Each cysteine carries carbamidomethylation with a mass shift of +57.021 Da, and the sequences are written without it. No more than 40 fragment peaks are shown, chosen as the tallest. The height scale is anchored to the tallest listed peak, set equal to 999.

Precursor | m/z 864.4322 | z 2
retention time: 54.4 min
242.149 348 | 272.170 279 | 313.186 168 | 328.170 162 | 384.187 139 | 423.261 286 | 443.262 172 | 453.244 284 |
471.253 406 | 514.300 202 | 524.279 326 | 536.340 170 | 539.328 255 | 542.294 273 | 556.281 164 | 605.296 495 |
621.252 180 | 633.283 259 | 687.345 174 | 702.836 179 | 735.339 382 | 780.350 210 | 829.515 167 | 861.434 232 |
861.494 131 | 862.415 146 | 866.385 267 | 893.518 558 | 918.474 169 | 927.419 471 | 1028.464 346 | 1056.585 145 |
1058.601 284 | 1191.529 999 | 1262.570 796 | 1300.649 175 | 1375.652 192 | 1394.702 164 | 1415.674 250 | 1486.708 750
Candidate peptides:
#1 LQADDEYPM[Oxidation]ILLYK (99%)
Mods: oxidation on M9; Chemical formula: C79H122N16O25S; Calculated mass: 1726.8488 Da; Mass error: +0.6 ppm; Share of listed intensity explained: 29%; Cleavages seen: 7 of 13; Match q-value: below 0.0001; Measured neutral mass: 1726.850 Da
Assignments:
- 242.15: b2
- 313.19: b3
- 423.26: y3
- 536.34: y4
- 735.34: y12-NH3^2
- 829.52: y7-CH4SO
- 893.52: y7
- 1056.59: y8
- 1300.65: y10
- 1415.67: y11
- 1486.71: y12

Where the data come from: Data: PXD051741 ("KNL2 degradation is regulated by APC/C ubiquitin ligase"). Derived from Arabidopsis thaliana. The study asks how the kinetochore protein KNL2 is degraded in Arabidopsis and tests the role of the APC/C ubiquitin ligase. Tagged KNL2 was affinity-purified from Arabidopsis suspension cells, and the co-purified proteins were identified by gel-based LC-MS/MS to find interaction partners, including ubiquitin-pathway proteins. Experimental condition: extract: IgG bead affinity purification, in-gel tryptic digest. Proteolysis: trypsin. Measurements were performed with maXis as the instrument.